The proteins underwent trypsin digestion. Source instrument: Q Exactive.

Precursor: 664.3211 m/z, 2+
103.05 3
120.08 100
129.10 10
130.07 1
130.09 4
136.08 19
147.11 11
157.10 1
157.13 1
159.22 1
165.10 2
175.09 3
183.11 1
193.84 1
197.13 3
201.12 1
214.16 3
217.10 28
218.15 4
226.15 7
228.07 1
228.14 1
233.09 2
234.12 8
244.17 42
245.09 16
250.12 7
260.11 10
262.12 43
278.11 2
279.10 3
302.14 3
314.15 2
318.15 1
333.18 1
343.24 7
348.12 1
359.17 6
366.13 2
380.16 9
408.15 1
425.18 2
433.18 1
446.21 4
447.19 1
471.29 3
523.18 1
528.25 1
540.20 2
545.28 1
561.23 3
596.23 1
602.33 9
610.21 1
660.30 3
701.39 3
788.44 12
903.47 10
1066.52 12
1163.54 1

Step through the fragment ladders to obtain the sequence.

From precursor m/z 664.3211 and charge 2+, the neutral mass comes to 1326.628 Da.

Here is the y series, read from the C-terminus and starting from water plus a proton (19.018):
y1 147.11: +128.09 = K
y2 244.17: +97.06 = P
y3 343.24: +99.07 = V
y4 471.29: +128.05 = Q
y5 602.33: +131.04 = M
y6 701.39: +99.06 = V
y7 788.44: +87.05 = S
y8 903.47: +115.03 = D
y9 1066.52: +163.05 = Y
From the final y ion to the full peptide (MH+): 261.11 = a gap consistent with F + N

b ladder (N-terminus first), start = proton (1.007):
b2 262.12: +261.11 = a gap consistent with F + N
b3 425.18: +163.06 = Y
b4 540.20: +115.02 = D

What the steps support is <gap 261.11>YDSVMQVPK; they leave the rest open.

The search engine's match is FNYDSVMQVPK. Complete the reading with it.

261.11: FN, 261.111 by calculation
Calculated mass 1326.628 Da; observed 1326.628 Da.

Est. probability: 99%
Assignments: F immonium 120.08, b2 262.12, y2 244.17, Y immonium 136.08, b2-NH3 245.09, y9 1066.52, y7 788.44, y1 147.11, y8 903.47, y1-H2O 129.10, internal-MQ 260.11, y5 602.33, a2 234.12, y2-H2O 226.15, internal-NY-CO 250.12, y3 343.24, internal-VMQ 359.17, internal-SVMQ 446.21, y1-NH3 130.09, internal-YD 279.10, internal-DSV 302.14, y4 471.29, y6 701.39, internal-VP 197.13, internal-NY 278.11, internal-YDS 366.13, b4 540.20, b3 425.18, internal-YDS-H2O 348.12, b4-NH3 523.18, b5-NH3 610.21, internal-QV 228.14, b10-H2O 1163.54, b3-NH3 408.15, internal-SVM 318.15, internal-DSVM 433.18